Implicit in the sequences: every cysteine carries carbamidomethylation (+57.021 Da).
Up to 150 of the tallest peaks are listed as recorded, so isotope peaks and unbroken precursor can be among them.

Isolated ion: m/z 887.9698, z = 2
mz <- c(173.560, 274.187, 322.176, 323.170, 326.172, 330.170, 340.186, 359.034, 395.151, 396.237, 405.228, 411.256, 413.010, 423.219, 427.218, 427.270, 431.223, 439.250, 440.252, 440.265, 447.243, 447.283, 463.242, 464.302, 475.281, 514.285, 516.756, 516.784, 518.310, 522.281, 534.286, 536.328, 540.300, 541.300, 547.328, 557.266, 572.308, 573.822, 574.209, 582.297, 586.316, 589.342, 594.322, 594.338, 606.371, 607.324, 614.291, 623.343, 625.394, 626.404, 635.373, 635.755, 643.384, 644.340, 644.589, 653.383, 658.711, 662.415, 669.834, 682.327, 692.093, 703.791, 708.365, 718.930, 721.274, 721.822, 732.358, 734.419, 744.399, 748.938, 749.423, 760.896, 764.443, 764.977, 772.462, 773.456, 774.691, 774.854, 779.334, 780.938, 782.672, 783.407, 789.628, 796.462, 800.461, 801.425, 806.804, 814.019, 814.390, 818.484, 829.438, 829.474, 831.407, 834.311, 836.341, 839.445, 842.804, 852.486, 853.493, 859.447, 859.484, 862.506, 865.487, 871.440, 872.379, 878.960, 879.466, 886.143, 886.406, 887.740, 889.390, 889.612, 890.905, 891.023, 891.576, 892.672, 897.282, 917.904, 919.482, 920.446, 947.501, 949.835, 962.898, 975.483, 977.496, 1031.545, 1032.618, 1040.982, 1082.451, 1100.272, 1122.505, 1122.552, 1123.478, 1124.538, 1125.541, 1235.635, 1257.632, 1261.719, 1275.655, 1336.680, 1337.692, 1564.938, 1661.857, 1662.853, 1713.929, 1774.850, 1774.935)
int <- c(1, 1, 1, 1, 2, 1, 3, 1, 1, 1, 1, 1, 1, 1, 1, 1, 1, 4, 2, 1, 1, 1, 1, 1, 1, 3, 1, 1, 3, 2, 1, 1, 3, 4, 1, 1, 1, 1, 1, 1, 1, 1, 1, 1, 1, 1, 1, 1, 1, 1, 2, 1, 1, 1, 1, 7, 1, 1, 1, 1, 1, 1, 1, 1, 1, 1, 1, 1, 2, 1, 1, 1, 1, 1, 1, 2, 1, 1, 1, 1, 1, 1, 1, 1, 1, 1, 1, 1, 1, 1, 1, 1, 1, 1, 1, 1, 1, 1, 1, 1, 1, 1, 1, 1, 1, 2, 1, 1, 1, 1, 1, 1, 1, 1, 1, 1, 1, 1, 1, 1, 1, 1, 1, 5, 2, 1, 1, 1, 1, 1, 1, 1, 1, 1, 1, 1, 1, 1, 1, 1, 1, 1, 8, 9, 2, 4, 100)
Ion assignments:
mz,ion
274.187,y2
322.176,b3-H2O
326.172,internal PEV
340.186,b3
405.228,y3
411.256,a4
427.218,internal PEVT
439.250,b4
440.252,b4+i
518.310,y4
522.281,b5-H2O
540.300,b5
635.373,b6-H2O
653.383,b6
744.399,y6
800.461,b7
839.445,b8-H2O
878.960,precursor-H2O(2+)
879.466,precursor-H2O(2+)+i
975.483,y9
1031.545,b10
1122.552,y10
1235.635,y11
1257.632,b12
1336.680,y12
1661.857,y15
1662.853,y15+i
1774.935,precursor
Potential peptides: {"LPEVTLFGSSPELMVR": "99%"}
Modifications: none
Theoretical neutral mass: 1773.9335 Da
Precursor mass error: -4.8 ppm
Intensity explained: 65%
Bond coverage: 10 of 15
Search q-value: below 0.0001
Protein match: Anthranilate synthase (Amuc_1531, B2ULG5)
Residues: 247-262
Protein's organism: Akkermansia muciniphila
Precursor neutral mass: 1773.925 Da
Order not shown by the fragments: P2-E3, G8-S10, P11-E12, V15-R16

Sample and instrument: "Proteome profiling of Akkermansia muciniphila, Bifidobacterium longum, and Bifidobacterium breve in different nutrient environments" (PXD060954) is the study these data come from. Species of origin: Akkermansia muciniphila ATCC BAA-835. Sample details: strain: ATCC BAA-835; treatment: monoculture; medium: BHI base medium; material: cell pellet; time: 24 h. Protease: trypsin. Instrument = timsTOF Pro.